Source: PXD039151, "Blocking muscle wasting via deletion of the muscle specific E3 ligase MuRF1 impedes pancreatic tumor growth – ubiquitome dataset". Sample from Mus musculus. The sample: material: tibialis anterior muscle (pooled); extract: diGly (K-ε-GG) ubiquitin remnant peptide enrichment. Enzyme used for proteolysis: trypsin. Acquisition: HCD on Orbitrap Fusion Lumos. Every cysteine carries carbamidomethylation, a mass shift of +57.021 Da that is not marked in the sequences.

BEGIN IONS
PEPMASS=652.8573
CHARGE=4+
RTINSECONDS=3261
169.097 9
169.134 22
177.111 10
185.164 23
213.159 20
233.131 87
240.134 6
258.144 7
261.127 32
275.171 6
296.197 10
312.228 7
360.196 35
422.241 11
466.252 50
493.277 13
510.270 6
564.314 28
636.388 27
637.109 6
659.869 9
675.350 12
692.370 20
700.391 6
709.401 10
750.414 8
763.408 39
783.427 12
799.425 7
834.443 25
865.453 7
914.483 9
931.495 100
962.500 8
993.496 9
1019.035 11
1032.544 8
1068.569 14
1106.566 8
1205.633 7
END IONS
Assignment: M(ox)IVIVLGHHLGKDFTPAAQAAFQK (99%)
Molecular formula: C120H190N32O31S
Mass error: +0.2 ppm
Share of listed intensity explained: 82%
Backbone bonds with an ion: 15 of 23
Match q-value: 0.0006
Observed mass: 2607.400 Da
Cleavage: one end was not made by the enzyme
Fragment ions:
mz,ion
275.171,y2
422.241,y3
493.277,y4
564.314,y5
692.370,y6
763.408,y7
834.443,y8
931.495,y9
466.252,y9²⁺
1032.544,y10
865.453,y16²⁺
962.500,y18²⁺
1019.035,y19²⁺
1068.569,y20²⁺
750.414,y21³⁺
783.427,y22³⁺
261.127,b2
360.196,b3
258.144,y2-NH3
675.350,y6-NH3
296.197,b3-CH4SO
233.131,a2
169.097,internal PA
185.164,internal IV-CO
213.159,internal IV
240.134,internal PAA
312.228,internal VIV
510.270,internal PAAQAA